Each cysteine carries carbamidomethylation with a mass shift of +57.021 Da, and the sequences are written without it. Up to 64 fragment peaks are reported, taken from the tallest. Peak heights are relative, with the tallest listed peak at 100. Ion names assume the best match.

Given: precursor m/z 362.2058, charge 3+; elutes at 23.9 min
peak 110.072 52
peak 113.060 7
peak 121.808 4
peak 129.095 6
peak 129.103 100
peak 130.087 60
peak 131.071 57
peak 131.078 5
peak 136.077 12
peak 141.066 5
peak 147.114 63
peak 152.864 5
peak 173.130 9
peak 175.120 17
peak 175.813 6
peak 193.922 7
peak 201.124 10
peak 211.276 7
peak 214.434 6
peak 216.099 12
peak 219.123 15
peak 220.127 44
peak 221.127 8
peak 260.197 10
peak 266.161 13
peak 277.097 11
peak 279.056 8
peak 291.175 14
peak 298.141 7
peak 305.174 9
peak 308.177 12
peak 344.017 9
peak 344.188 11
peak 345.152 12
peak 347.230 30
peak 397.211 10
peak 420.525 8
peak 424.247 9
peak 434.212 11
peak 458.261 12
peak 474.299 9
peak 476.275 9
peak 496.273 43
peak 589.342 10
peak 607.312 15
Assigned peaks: y1 +K (147.11), y2 +L (260.20), y3 +S (347.23), y4 +E (476.28), b2 +HK (266.16), b5(2+) +TEL (305.17), y1-18 (129.10), y1-17 (130.09), y4-18 (458.26), Imm-H (110.07)
Suggested sequence: HKTELESLK [0.99]
Formula: C47H81N13O16
Calculated mass: 1083.5924 Da
Bond coverage: 5 of 8
From protein: Golgin subfamily A member 4 (GOLGA4, Q13439)
Location: 612-620
Protein's organism: Homo sapiens
Stretches of unproven order: H1-K2, T3-L5

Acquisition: The biological material was derived from Homo sapiens. Proteolytic enzyme: trypsin. The fragmentation method was HCD.